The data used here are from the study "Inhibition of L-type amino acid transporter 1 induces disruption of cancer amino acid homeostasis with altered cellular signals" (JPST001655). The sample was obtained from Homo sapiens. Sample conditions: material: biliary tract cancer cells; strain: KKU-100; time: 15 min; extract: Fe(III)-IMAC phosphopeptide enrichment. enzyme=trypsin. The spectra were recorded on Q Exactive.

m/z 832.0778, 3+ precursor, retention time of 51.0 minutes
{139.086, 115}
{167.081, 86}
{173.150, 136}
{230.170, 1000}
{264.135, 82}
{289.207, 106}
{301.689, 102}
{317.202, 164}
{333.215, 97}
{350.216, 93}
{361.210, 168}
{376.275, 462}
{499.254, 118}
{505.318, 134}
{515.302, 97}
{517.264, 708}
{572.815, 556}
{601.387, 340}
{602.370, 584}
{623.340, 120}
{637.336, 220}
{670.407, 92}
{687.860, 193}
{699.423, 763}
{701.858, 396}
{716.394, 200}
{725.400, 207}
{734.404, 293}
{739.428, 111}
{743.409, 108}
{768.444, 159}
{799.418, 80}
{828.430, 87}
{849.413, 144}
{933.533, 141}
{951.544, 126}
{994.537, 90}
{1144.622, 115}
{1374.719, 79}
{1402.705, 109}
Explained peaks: 376.275 (y1), 505.318 (y2), 602.370 (y3), 301.689 (y3^2+), 699.423 (y4), 350.216 (y4^2+), 317.202 (b1), 515.302 (b5^2+), 1144.622 (b6), 572.815 (b6^2+), 637.336 (b7^2+), 1402.705 (b8), 701.858 (b8^2+), 768.444 (y5-H3PO4), 994.537 (y7-H3PO4), 849.413 (b11-H3PO4^2+), 289.207 (a1), 1374.719 (a8), 799.418 (p-H3PO4^3+), 828.430 (int PK[+229.1629]EED), 230.170 (cleaved tag)
Matches:
* [+229.1629]-SPK[+229.1629]EEDEEPES[+79.9663]PPEK[+229.1629] (very high)
Molecular formula: C96[13C]12H172N20[15N]3O41P; Matched intensity: 62%; Cleavages seen: 9 of 14; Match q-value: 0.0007; Source protein: Nuclear ubiquitous casein and cyclin-dependent kinase substrate 1 (NUCKS1, Q9H1E3); Species: Homo sapiens; Measured neutral mass: 2493.212 Da; Peptide ends: one end was not made by the enzyme